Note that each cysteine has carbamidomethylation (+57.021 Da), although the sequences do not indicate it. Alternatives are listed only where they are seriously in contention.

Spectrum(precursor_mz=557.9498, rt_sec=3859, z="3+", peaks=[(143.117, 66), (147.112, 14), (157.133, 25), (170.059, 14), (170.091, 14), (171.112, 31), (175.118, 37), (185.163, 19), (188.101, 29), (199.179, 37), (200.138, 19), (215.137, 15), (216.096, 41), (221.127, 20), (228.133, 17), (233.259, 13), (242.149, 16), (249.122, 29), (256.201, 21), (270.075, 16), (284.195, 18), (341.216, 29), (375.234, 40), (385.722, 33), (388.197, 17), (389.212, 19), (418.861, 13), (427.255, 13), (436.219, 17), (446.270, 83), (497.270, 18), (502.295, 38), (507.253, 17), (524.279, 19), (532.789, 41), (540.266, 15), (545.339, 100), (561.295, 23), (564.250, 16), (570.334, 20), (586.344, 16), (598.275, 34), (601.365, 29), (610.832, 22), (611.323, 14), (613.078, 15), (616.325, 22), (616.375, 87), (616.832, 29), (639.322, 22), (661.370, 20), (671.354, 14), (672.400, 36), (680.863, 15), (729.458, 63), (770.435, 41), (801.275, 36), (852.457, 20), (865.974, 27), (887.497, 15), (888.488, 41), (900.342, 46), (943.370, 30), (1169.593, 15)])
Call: YSQTGNYELAVALSR
P(correct): 0.90
Runners-up: n/a
Error: +0.7 ppm
Intensity explained: 26%
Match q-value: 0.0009
Protein: Dolichyl-diphosphooligosaccharide--protein glycosyltransferase 48 kDa subunit (DDOST, P39656)
Organism: Homo sapiens
Measured neutral mass: 1670.828 Da
Peak identities: 175.118: y1; 242.149: int(AVA); 284.195: int(LAV); 375.234: y3; 446.270: y4; 545.339: y5; 616.375: y6; 729.458: y7; 943.370: b8

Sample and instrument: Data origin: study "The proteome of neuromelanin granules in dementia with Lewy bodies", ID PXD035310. Taxonomy: Homo sapiens. The proteins were cleaved with trypsin. How were the spectra acquired? On Orbitrap Fusion Lumos, using HCD.